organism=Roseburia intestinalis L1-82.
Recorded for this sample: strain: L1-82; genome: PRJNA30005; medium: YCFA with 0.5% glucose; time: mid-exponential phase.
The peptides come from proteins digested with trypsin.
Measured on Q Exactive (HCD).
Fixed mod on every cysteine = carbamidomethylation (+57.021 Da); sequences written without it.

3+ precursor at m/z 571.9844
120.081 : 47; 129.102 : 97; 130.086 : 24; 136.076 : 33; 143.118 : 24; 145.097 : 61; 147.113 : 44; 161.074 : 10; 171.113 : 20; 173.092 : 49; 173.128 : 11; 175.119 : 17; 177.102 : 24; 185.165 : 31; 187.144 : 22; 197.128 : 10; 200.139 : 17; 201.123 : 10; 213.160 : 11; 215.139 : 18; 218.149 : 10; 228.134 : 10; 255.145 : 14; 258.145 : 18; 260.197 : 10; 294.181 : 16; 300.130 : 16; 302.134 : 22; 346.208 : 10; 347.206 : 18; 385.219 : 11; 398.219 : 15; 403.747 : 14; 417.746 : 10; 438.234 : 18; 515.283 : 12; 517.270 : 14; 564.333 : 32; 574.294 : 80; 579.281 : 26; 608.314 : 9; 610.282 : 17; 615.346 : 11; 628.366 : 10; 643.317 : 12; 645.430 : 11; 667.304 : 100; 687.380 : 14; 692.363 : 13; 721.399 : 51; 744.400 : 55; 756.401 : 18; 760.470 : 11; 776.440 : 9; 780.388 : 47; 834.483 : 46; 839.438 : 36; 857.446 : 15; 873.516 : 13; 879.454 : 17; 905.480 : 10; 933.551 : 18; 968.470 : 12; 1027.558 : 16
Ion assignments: 147.11 [y1 +K]; 346.21 [y3 +AQ]; 517.27 [y5 +GN]; 574.29 [y6 +G]; 687.38 [y7 +L]; 744.40 [y8 +G]; 398.22 [b3 +LFH]; 643.32 [b6 +TSG]; 756.40 [b7 +I]; 857.45 [b8 +T]; 1027.56 [b10 +LG]; 129.10 [y1-H2O]; 130.09 [y1-NH3]; 258.15 [y2-NH3]; 839.44 [b8-H2O]; 228.13 [int GLG]; 300.13 [int GGNA]; 120.08 [Imm-F]
Putative peptide: LFHTSGITLGLGGNAQK
Probability correct: 99%
Chemical formula: C76H124N22O23 | Calculated mass: 1712.9210 Da | Mass error: +6.1 ppm | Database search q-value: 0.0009 | Protein match: 2-dehydro-3-deoxygluconokinase (kdgK_2, C7G722) | Observed mass: 1712.931 Da | Order not shown by the fragments: L1-H3, T4-G6, G13-N14, A15-Q16
Probable second peptide in the scan: TAEFLGM(+15.99)DLK, 2+, precursor 570.79. Ions: 173.09 [b2]; 260.20 [y2]; 302.13 [b3]; 579.28 [y5]; 692.36 [y6]; 968.47 [y8]